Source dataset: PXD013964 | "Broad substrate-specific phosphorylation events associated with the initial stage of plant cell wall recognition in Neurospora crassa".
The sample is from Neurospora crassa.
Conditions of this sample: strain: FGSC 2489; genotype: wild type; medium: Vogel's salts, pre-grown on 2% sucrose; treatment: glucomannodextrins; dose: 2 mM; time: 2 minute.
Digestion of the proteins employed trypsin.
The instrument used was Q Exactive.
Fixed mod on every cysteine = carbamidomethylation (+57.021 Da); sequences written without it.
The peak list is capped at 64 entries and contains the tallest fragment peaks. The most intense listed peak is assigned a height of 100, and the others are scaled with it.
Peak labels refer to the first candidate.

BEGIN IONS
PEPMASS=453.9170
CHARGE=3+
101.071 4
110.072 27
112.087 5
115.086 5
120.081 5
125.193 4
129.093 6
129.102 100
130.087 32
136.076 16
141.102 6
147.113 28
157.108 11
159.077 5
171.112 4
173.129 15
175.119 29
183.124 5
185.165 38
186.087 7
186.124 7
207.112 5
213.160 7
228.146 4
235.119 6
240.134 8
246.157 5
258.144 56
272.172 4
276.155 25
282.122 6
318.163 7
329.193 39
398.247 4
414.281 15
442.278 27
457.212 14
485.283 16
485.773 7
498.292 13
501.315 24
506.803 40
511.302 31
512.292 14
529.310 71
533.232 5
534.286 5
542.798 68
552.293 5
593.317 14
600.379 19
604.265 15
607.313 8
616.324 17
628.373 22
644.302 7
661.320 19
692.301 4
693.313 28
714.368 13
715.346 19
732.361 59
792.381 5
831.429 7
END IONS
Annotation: 147.113 = y1, 276.155 = y2, 661.320 = y5, 732.361 = y6, 831.429 = y7, 228.146 = b2, 329.193 = b3, 442.278 = b4, 529.310 = b5, 628.373 = b6, 485.283 = b9^2+, 542.798 = b10^2+, 607.313 = b11^2+, 129.102 = y1-18, 130.087 = y1-17, 258.144 = y2-18, 644.302 = y5-17, 715.346 = y6-17, 593.317 = y11-18^2+, 511.302 = b5-18, 512.292 = b5-17, 534.286 = b10-17^2+, 414.281 = a4, 501.315 = a5, 600.379 = a6, 171.112 = int VA, 186.087 = int AN, 457.212 = int ANRD, 112.087 = immonium R-17
Peptide matches:
#1 RATLSVANRDEK, 0.99
PTMs: none | Elemental formula: C55H98N20O20 | Theoretical neutral mass: 1358.7266 Da | Explained intensity: 66% | Backbone bonds with an ion: 9 of 11 | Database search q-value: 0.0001 | Taxon: Neurospora crassa | Observed mass: 1358.729 Da | Stretches of unproven order: R1-A2, N8-R9